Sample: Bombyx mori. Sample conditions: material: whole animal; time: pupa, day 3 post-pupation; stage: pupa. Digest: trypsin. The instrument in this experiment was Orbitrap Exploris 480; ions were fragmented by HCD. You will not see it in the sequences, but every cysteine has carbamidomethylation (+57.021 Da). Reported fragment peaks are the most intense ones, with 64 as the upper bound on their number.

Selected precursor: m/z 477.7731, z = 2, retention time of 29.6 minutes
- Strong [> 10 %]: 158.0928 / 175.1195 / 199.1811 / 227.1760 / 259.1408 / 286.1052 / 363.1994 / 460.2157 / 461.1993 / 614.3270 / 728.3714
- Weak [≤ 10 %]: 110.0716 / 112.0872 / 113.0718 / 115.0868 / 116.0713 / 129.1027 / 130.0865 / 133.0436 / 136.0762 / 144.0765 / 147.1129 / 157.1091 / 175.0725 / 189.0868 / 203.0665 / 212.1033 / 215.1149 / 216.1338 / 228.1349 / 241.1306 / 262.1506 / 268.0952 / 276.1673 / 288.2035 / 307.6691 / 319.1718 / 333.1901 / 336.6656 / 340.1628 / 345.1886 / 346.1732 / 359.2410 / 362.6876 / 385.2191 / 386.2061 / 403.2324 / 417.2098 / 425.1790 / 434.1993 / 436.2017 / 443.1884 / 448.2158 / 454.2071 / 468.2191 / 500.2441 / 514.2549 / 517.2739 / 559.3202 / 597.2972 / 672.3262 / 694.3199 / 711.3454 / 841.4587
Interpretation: LINPNQQK, probability 99%
Mods: none
Chemical formula: C41H71N13O13
Monoisotopic mass: 953.5294 Da
Precursor error: +2.3 ppm
Explained intensity: 35%
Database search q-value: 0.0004
Measured neutral mass: 953.532 Da
Stretches of unproven order: none
Ion assignments: a2 (199.1811) | y5 (614.3270) | y4^2 (259.1408) | y6 (728.3714) | b2 (227.1760) | y3-17 (386.2061) | y1-18 (129.1027) | y5^2 (307.6691) | y6-17 (711.3454) | y4 (517.2739) | y1 (147.1129) | internal PNQ (340.1628) | y5-17 (597.2972) | internal PNQQ (468.2191) | y3-18 (385.2191) | internal NPNQ (454.2071) | y7 (841.4587) | y4-17 (500.2441) | y3 (403.2324) | y1-17 (130.0865)